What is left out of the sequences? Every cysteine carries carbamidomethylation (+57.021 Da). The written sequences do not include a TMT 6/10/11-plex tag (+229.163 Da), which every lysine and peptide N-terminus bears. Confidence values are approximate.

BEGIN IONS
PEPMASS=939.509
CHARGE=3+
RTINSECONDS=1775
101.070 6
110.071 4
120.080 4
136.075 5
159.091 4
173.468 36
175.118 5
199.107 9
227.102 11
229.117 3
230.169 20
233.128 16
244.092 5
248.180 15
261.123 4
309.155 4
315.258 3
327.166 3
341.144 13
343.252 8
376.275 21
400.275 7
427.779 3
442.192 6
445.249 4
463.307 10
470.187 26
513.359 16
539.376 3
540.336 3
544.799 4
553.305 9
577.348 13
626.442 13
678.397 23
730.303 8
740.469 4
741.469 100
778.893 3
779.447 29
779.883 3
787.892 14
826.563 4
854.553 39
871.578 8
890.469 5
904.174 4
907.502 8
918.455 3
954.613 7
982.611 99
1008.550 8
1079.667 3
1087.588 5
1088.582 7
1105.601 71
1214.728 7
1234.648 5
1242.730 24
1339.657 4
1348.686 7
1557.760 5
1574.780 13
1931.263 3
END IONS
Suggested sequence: GLLLDIQPYPENEPTQTTNSK
Assignment confidence: confident, 98%
Other possibilities: n/a
Modified residues: only the fixed ones; Calculated monoisotopic mass: 2815.5009 Da; Backbone bonds with an ion: 18 of 20; Protein match: Uncharacterized protein (CTHT_0019780, G0S360); Residues: 188-208
Marked peaks:
101.070 → immonium Q
136.075 → immonium Y
199.107 → internal-PT
227.102 → internal-PE
229.117 → internal-LD
230.169 → cleaved tag
233.128 → internal-PY-CO
244.092 → internal-EN
261.123 → internal-PY
309.155 → internal-PTQ-H2O
327.166 → internal-PTQ
341.144 → internal-PEN
376.275 → y1
400.275 → b2
442.192 → internal-NEPT
445.249 → y6-H2O 2+
463.307 → y2
470.187 → internal-PENE
513.359 → b3
553.305 → y8 2+
577.348 → y3
626.442 → b4
678.397 → y4
730.303 → internal-PYPENE
741.469 → b5
778.893 → y12-H2O 2+
779.447 → y5
787.892 → y12 2+
826.563 → a6
854.553 → b6
890.469 → y6-NH3
907.502 → y6
954.613 → a7
982.611 → b7
1008.550 → y7
1079.667 → b8
1087.588 → y8-H2O
1088.582 → y8-NH3
1105.601 → y8
1214.728 → a9
1234.648 → y9
1242.730 → b9
1348.686 → y10
1557.760 → y12-NH3
1574.780 → y12

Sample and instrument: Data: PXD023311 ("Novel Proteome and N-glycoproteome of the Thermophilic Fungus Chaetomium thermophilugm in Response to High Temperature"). The sample originates from Thermochaetoides thermophila. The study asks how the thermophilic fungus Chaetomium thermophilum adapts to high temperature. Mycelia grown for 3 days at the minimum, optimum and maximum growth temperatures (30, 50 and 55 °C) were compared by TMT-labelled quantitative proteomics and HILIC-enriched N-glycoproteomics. Sample details: strain: CGMCC 3.17990; material: mycelium; medium: CCM medium; time: 3 days growth; temperature: 30, 50 and 55 °C mixed in one TMT set; fraction: 17. Digest: trypsin. Fragmentation by HCD; spectra measured on Q Exactive Plus.